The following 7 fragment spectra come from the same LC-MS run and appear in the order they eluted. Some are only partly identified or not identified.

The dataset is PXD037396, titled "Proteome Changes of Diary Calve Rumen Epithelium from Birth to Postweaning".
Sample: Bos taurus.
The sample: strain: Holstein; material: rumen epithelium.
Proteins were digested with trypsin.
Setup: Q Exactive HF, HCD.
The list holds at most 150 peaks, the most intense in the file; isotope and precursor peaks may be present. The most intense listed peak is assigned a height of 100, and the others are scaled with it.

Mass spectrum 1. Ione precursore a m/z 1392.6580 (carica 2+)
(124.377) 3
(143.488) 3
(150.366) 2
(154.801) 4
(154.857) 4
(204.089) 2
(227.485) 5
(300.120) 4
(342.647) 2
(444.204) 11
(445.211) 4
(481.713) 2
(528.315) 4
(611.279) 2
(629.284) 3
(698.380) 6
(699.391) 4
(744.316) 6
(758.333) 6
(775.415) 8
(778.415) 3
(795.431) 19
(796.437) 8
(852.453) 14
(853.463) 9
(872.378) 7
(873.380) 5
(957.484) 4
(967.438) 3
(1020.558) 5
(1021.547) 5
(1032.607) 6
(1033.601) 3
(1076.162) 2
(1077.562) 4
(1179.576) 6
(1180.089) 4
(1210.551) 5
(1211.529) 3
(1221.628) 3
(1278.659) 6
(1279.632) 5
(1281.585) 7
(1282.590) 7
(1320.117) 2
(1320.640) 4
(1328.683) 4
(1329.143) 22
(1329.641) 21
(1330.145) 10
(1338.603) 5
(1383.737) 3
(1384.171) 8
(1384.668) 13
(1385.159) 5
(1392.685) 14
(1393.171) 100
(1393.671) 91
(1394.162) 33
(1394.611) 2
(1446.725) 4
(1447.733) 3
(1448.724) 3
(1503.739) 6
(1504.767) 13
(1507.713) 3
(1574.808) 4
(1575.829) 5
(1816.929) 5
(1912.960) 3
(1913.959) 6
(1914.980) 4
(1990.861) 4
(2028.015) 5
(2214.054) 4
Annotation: -
Possible peptides: unidentified
Precursor neutral mass: 2783.301 Da

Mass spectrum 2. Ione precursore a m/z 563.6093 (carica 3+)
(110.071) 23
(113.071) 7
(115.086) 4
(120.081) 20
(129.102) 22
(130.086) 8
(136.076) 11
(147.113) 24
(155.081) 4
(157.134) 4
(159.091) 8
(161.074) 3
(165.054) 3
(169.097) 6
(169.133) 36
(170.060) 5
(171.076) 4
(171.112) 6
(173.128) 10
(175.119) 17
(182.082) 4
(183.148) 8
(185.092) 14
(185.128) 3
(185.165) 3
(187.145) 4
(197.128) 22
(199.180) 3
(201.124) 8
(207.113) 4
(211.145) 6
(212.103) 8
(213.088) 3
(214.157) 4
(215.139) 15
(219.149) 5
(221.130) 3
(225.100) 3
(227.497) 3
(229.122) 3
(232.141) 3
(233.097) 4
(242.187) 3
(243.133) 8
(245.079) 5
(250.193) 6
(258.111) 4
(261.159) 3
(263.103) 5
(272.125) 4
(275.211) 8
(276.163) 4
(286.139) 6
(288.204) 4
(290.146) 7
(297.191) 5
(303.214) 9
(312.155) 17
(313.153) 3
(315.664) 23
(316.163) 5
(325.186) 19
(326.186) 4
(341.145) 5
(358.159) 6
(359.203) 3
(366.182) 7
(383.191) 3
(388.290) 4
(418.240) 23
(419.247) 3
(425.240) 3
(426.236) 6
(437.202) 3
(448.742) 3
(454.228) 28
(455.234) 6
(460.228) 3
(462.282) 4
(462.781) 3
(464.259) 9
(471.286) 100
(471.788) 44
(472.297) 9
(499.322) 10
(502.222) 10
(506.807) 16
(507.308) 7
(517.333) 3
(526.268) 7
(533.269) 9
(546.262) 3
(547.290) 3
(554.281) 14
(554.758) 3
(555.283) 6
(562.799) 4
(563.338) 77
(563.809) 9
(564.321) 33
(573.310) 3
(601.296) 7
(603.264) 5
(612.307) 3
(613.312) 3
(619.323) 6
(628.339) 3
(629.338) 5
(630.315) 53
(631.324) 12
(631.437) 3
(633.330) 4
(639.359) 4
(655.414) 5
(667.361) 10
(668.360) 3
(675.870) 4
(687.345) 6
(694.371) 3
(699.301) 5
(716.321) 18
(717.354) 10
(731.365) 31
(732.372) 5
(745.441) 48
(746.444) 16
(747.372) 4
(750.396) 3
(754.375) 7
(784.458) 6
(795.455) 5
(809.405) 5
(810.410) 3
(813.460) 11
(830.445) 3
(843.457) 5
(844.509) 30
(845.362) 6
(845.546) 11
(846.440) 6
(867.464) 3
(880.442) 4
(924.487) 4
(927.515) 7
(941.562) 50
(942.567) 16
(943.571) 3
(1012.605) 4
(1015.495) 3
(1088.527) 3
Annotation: 147.11 is y1, 303.21 is y2, 418.24 is y3, 533.27 is y4, 630.32 is y5, 315.66 is y5 2+, 731.37 is y6, 366.18 is y6 2+, 1088.53 is y9, 197.13 is b2, 325.19 is b3, 454.23 is b4, 601.30 is b5, 716.32 is b6, 845.36 is b7, 129.10 is y1-H2O, 130.09 is y1-NH3, 612.31 is y5-H2O, 437.20 is b4-NH3, 699.30 is b6-NH3, 169.13 is a2, 297.19 is a3, 426.24 is a4, 358.16 is int DEI, 120.08 is Imm-F, 316.16 is y5 2+ isotope, 326.19 is b3 isotope, 419.25 is y3 isotope, 455.23 is b4 isotope, 732.37 is y6 isotope
Possible peptides:
#1 (+26.02)-LGQEFDEITPDDRK	0.90
Precursor neutral mass: 1687.806 Da

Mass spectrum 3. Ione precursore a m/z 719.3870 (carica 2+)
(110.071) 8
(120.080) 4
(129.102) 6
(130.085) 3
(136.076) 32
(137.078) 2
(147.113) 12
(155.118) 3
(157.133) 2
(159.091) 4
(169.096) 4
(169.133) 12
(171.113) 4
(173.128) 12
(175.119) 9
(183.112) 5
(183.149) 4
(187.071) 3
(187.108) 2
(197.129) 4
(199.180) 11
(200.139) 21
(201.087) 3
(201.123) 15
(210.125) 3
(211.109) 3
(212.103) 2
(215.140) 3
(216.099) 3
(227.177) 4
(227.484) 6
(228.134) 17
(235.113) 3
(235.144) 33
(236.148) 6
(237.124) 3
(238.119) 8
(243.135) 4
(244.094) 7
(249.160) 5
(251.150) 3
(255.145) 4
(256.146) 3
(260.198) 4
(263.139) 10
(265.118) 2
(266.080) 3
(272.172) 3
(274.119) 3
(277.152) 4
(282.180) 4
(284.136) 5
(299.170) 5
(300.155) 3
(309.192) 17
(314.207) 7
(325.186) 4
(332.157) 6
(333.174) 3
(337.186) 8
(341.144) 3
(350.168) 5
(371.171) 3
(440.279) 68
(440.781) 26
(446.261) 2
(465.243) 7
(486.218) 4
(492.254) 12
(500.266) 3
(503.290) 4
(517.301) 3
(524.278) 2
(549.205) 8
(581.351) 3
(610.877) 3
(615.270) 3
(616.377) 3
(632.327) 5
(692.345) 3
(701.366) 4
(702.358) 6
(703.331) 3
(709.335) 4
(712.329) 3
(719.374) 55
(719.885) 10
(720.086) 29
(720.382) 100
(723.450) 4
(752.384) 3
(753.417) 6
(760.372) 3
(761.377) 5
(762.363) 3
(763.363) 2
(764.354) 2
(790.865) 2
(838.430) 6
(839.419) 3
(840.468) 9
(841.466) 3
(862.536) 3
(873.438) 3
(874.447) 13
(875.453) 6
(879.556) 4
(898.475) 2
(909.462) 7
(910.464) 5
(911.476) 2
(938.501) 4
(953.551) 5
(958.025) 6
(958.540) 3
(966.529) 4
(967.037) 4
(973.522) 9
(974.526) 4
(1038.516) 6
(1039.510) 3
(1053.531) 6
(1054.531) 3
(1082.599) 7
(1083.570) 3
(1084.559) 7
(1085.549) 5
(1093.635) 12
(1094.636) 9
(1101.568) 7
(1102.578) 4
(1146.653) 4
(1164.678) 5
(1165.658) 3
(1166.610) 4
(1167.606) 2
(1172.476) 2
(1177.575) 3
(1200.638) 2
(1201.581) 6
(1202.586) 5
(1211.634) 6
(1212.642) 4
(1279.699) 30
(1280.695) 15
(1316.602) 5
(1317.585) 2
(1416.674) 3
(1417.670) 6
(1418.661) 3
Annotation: 147.11 is y1, 260.20 is y2, 517.30 is y4, 632.33 is y5, 761.38 is y6, 874.45 is y7, 973.52 is y8, 1101.57 is y9, 1200.64 is y10, 238.12 is b3, 337.19 is b4, 465.24 is b5, 129.10 is y1-H2O, 130.09 is y1-NH3, 500.27 is y4-NH3, 1083.57 is y9-H2O, 1084.56 is y9-NH3, 1279.70 is y11-H2O, 210.13 is a3, 309.19 is a4, 875.45 is y7 isotope, 974.53 is y8 isotope, 1102.58 is y9 isotope, 1280.70 is y11-H2O isotope
Possible peptides:
#1 (+26.02)-GGPVQVLEDQELK	0.85
#2 something else	0.15
Precursor neutral mass: 1436.759 Da

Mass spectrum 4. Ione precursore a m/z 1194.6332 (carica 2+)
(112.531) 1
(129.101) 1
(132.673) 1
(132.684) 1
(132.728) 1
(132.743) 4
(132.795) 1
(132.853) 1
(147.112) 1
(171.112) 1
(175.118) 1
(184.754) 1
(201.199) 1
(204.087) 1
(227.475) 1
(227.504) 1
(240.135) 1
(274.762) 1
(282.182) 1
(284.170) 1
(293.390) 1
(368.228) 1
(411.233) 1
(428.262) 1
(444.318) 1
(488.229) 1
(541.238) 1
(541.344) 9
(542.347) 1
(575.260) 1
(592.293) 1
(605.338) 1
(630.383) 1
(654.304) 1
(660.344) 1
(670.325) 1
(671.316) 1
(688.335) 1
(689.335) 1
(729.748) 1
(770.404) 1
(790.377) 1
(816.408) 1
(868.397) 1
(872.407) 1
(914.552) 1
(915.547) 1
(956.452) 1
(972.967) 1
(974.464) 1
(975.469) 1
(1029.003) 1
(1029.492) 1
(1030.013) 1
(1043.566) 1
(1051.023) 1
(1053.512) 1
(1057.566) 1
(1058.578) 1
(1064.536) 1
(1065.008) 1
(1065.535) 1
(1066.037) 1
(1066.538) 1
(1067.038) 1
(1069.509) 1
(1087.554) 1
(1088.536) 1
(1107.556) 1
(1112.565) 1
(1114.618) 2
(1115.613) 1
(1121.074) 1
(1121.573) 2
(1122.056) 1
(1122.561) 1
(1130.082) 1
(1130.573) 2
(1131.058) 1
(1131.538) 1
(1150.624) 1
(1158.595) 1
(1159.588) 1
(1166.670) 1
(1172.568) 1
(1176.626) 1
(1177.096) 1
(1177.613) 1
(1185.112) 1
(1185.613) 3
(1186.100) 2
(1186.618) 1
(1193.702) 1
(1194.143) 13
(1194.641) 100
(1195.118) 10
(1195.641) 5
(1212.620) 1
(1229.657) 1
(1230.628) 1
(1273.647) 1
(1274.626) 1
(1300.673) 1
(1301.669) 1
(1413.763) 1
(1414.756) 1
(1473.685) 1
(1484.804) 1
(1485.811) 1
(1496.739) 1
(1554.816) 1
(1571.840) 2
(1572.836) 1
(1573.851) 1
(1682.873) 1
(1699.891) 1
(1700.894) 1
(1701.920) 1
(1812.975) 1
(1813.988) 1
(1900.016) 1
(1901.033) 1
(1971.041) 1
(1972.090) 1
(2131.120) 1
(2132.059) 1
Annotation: 147.11 is y1, 444.32 is y4, 630.38 is y6, 914.55 is y8, 1043.57 is y9, 1114.62 is y10, 1229.66 is y11, 1300.67 is y12, 1413.76 is y13, 1484.80 is y14, 1571.84 is y15, 1699.89 is y16, 1812.98 is y17, 1900.02 is y18, 1971.04 is y19, 2131.12 is y20, 1130.08 is y21 2+, 488.23 is b4, 575.26 is b5, 688.34 is b6, 816.41 is b7, 974.46 is b9, 1087.55 is b10, 1158.60 is b11, 1473.69 is b14, 1029.00 is b19 2+, 1064.54 is b20 2+, 1121.07 is b21 2+, 129.10 is y1-H2O, 1212.62 is y11-NH3, 1554.82 is y15-NH3, 1682.87 is y16-NH3, 240.14 is b2-NH3, 670.33 is b6-H2O, 671.32 is b6-NH3, 956.45 is b9-H2O, 1112.57 is b21-NH3 2+, 660.34 is a6, 1185.11 is p-H2O 2+, 1185.61 is p-NH3 2+, 689.34 is b6 isotope, 915.55 is y8 isotope, 975.47 is b9 isotope, 1115.61 is y10 isotope, 1121.57 is b21 2+ isotope, 1301.67 is y12 isotope, 1414.76 is y13 isotope, 1485.81 is y14 isotope, 1572.84 is y15 isotope, 1573.85 is y15 2nd isotope, 1700.89 is y16 isotope, 1813.99 is y17 isotope, 1901.03 is y18 isotope
Possible peptides:
#1 KQC(+57.02)ASLQSAIADAEQRGELALK isolated at M+1	0.90
Molecular formula: C99H171N31O35S | Precursor neutral mass: 2387.252 Da (M+1 peak)

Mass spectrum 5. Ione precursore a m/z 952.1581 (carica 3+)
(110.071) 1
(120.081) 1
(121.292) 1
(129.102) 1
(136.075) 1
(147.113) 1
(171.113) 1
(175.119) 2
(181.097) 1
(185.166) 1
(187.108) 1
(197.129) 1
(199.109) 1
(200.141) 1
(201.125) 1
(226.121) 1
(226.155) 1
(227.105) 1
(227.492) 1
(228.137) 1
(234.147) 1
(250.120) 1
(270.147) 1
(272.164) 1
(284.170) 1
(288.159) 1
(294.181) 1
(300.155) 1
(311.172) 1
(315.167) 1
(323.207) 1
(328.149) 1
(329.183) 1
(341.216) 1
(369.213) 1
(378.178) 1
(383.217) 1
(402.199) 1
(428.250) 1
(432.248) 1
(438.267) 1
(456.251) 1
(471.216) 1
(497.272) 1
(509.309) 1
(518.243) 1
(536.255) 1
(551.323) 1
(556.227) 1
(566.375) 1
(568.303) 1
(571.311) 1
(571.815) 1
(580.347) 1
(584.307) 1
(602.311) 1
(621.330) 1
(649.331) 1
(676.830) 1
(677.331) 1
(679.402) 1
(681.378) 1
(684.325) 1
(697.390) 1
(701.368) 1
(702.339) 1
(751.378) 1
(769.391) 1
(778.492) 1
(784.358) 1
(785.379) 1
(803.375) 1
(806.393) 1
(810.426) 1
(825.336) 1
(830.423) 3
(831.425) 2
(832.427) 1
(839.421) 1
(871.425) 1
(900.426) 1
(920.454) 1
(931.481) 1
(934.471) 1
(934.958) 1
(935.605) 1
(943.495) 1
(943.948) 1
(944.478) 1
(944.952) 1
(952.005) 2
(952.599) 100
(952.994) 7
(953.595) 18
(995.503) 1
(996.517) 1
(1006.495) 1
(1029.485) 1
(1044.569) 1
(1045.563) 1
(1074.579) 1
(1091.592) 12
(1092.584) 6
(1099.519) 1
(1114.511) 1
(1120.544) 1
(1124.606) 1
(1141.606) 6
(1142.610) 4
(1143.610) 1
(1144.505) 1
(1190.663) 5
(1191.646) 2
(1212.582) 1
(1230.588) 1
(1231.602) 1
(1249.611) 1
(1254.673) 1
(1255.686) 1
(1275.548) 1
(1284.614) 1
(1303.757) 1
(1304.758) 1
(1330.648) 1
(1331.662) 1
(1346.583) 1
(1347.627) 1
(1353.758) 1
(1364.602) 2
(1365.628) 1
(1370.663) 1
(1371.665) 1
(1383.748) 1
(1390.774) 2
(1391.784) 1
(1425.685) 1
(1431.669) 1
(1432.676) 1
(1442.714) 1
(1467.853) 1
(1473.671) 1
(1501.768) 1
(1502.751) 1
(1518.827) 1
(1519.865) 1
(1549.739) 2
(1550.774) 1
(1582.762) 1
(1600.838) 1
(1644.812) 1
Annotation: 147.11 is y1, 830.42 is y7, 943.50 is y8, 1044.57 is y9, 1141.61 is y10, 571.31 is y10 2+, 1254.67 is y11, 1353.76 is y12, 171.11 is b2, 272.16 is b3, 369.21 is b4, 769.39 is b7, 1370.66 is b13, 129.10 is y1-H2O, 1124.61 is y10-NH3, 751.38 is b7-H2O, 995.50 is b9-NH3, 676.83 is b13-H2O 2+, 677.33 is b13-NH3 2+, 1582.76 is b15-H2O, 341.22 is a4, 270.15 is int ATP, 311.17 is int EAK-H2O, 329.18 is int EAK, 556.23 is int PEEEA, 684.33 is int PEEEAK, 571.82 is y10 2+ isotope, 831.43 is y7 isotope, 832.43 is y7 2nd isotope, 1045.56 is y9 isotope, 1142.61 is y10 isotope, 1143.61 is y10 2nd isotope, 1255.69 is y11 isotope, 1371.67 is b13 isotope
Possible peptides:
#1 VATPVDWKN(+0.98)GDSVMVLPTIPEEEAKK	0.85
#2 something else	0.15
Molecular formula: C127H204N30O42S | Precursor neutral mass: 2853.452 Da

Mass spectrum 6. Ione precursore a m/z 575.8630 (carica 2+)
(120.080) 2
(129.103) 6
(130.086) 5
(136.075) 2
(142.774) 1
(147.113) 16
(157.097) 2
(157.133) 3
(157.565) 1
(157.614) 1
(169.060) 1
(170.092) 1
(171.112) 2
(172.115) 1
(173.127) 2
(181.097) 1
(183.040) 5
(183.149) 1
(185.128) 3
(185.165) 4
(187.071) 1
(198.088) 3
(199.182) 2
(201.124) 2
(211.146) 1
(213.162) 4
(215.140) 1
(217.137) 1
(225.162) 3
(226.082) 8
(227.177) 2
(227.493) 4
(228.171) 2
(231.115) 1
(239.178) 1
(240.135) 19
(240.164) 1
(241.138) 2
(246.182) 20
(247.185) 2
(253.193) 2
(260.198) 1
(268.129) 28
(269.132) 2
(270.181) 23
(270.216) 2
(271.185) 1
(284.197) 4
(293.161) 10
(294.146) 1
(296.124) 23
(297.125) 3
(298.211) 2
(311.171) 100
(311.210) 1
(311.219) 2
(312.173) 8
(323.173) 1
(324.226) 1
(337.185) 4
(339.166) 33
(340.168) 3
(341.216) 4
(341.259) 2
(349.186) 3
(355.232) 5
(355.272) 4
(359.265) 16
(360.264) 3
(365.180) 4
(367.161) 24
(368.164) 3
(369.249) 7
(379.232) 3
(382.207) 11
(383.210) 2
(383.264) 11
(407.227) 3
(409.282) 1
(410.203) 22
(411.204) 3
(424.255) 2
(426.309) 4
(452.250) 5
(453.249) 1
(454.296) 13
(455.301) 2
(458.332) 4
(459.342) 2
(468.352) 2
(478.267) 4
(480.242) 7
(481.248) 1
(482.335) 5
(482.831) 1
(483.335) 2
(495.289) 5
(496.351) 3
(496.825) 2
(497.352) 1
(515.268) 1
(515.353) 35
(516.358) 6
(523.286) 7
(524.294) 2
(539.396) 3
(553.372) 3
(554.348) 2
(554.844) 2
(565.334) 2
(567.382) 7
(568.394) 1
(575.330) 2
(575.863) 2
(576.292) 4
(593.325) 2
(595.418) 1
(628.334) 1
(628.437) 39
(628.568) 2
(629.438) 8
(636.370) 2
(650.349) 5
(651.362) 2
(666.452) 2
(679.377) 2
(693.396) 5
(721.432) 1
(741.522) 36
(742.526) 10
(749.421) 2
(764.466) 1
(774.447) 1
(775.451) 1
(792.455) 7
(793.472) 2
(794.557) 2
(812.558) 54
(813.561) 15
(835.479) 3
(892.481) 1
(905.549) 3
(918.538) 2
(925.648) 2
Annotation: 147.11 is y1, 246.18 is y2, 359.27 is y3, 458.33 is y4, 515.35 is y5, 628.44 is y6, 741.52 is y7, 812.56 is y8, 925.65 is y9, 169.06 is b2, 226.08 is b3, 339.17 is b4, 410.20 is b5, 523.29 is b6, 636.37 is b7, 693.40 is b8, 792.46 is b9, 905.55 is b10, 129.10 is y1-H2O, 130.09 is y1-NH3, 228.17 is y2-H2O, 774.45 is b9-H2O, 198.09 is a3, 311.17 is a4, 382.21 is a5, 495.29 is a6, 764.47 is a9, 575.86 is p 2+, 157.10 is int GV, 157.13 is int LA-CO, 171.11 is int GL, 185.13 is int LA, 199.18 is int LI-CO, 227.18 is int LI, 268.13 is int D(-18.01)GL, 270.18 is int IGV, 284.20 is int LIG, 298.21 is int LAL, 355.23 is int GLAL, 369.25 is int GVLV, 383.26 is int LIGV, 247.19 is y2 isotope, 269.13 is int D(-18.01)GL isotope, 271.19 is int IGV isotope, 312.17 is a4 isotope, 340.17 is b4 isotope, 383.21 is a5 isotope, 411.20 is b5 isotope, 516.36 is y5 isotope, 524.29 is b6 isotope, 629.44 is y6 isotope, 742.53 is y7 isotope, 775.45 is b9-H2O isotope, 813.56 is y8 isotope
Possible peptides:
#1 AD(-18.01)GLALIGVLVK	0.85
#2 something else	0.15
Molecular formula: C54H95N13O14 | Precursor neutral mass: 1149.711 Da

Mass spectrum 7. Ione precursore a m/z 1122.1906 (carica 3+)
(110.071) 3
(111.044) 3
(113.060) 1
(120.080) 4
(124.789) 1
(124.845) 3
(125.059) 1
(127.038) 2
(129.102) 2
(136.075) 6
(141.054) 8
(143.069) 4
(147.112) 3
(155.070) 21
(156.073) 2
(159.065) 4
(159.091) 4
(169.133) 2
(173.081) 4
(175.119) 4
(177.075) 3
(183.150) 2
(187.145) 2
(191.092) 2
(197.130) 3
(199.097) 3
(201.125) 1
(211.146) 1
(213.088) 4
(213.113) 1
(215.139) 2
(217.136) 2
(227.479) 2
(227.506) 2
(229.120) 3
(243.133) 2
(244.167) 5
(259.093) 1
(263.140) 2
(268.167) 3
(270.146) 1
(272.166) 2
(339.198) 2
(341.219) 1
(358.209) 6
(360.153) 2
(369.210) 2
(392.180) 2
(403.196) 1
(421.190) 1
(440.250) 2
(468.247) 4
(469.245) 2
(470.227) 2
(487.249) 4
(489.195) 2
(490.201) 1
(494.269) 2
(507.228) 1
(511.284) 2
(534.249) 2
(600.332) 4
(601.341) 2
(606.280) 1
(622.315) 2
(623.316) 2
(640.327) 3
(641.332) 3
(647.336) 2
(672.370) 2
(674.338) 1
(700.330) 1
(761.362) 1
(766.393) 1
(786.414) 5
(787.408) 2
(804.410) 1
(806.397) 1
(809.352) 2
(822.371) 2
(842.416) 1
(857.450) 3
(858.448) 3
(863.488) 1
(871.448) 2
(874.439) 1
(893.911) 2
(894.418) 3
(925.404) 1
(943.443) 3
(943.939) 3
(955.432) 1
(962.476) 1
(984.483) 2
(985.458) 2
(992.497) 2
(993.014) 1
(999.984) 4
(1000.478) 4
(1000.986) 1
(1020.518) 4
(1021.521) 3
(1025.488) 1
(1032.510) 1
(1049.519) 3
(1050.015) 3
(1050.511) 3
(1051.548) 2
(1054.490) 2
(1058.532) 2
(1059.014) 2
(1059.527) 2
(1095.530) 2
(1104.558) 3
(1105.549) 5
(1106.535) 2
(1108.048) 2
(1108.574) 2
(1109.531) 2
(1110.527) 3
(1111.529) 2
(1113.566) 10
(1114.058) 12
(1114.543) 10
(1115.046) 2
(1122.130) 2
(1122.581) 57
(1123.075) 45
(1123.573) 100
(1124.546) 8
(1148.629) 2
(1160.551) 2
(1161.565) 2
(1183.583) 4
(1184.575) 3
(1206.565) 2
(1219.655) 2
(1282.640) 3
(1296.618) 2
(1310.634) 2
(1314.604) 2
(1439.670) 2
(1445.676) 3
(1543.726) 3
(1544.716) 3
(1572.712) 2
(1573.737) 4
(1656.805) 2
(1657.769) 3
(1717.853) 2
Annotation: 147.11 is y1, 244.17 is y2, 358.21 is y3, 487.25 is y4, 600.33 is y5, 786.41 is y6, 857.45 is y7, 1020.52 is y8, 1183.58 is y9, 1314.60 is y10, 1572.71 is y12, 270.15 is b3, 369.21 is b4, 440.25 is b5, 511.28 is b6, 640.33 is b7, 129.10 is y1-H2O, 470.23 is y4-NH3, 1296.62 is y10-H2O, 622.32 is b7-H2O, 341.22 is a4, 268.17 is int APV, 392.18 is int YVE, 468.25 is int PVAAE, 120.08 is Imm-F, 136.08 is Imm-Y, 159.09 is Imm-W, 601.34 is y5 isotope, 641.33 is b7 isotope, 1021.52 is y8 isotope
Possible peptides:
#1 TAPVAAEPFLSGTSSNYVEEMYYAWLENPK	0.99
Molecular formula: C154H222N34O49S | Precursor neutral mass: 3363.550 Da | Specificity: one end was not made by the enzyme